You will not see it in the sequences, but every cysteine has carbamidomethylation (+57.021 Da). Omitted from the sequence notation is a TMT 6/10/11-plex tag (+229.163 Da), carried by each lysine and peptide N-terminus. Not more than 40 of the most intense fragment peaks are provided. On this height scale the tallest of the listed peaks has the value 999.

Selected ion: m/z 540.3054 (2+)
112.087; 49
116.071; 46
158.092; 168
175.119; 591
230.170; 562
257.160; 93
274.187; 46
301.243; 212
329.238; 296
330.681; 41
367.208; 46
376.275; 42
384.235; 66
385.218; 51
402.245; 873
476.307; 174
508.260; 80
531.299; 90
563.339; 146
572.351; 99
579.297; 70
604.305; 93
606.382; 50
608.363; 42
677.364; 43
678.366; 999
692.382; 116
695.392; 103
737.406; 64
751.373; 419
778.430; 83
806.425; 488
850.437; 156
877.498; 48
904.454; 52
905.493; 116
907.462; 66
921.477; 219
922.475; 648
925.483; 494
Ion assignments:
175.119: y1 +R
274.187: y2 +V
402.245: y3 +Q
604.305: y5 +SD
751.373: y6 +F
329.238: b1 +V
476.307: b2 +F
563.339: b3 +S
678.366: b4 +D
806.425: b5 +Q
905.493: b6 +V
158.092: y1-NH3
257.160: y2-NH3
384.235: y3-H2O
385.218: y3-NH3
301.243: a1
778.430: a5
877.498: a6
531.299: p-H2O++
112.087: R-NH3 immonium
230.170: cleaved tag
Assignment: VFSDQVR (0.99)
PTMs: only the fixed ones | Formula: C45[13C]4H79N12[15N]O14 | Calculated monoisotopic mass: 1078.5974 Da | Precursor mass error: -1.1 ppm | Bonds covered: 6 of 6 | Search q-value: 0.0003 | From protein: Glucose-6-phosphate isomerase (CTHT_0035120, G0S6P5) | Location: 142-148 | Protein's organism: Chaetomium thermophilum

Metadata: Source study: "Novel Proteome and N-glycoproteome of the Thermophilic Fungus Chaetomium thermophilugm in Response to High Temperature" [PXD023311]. This sample is of Thermochaetoides thermophila origin. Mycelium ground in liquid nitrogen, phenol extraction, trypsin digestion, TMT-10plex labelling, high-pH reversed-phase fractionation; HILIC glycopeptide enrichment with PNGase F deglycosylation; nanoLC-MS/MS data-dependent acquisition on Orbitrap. Sample conditions: strain: CGMCC 3.17990; material: mycelium; medium: CCM medium; time: 3 days growth; temperature: 30, 50 and 55 °C mixed in one TMT set; fraction: 6. Protein cleavage by trypsin. Setup: Q Exactive Plus, HCD.